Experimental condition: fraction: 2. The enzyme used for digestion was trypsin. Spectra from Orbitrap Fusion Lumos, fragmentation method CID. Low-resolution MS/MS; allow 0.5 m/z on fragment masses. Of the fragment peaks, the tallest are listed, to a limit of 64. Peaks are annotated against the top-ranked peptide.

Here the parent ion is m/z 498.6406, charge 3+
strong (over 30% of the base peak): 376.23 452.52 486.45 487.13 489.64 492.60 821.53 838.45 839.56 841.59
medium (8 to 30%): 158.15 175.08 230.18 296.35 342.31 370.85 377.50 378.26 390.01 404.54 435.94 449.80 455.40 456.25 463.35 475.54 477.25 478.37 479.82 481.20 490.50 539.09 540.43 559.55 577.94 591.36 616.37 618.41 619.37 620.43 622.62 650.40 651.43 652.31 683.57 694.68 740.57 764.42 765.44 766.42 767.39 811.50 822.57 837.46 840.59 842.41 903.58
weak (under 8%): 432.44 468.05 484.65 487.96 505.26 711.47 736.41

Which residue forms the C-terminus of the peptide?
Lysine, i.e. K.

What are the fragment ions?
296.35 y3²⁺
342.31 b4²⁺
370.85 b5²⁺
376.23 y1
452.52 b6²⁺
486.45 y2-H2O
492.60 precursor-H2O³⁺
591.36 y3
683.57 b4
736.41 y4-H2O
740.57 b5
811.50 y5
903.58 b6

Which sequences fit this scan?
[+229.1629]-IQLVGYSQK[+229.1629]
Chance of being right: 99%

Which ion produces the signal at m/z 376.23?
Assignment for m/z 376.23: y1, i.e. the last residue (K), charge 1+.

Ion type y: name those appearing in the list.
y1, y3 and y5.

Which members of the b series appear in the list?
b4, b5 and b6.

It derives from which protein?
Integrator complex subunit 9 (INTS9, Q9NV88), residues 194 to 202.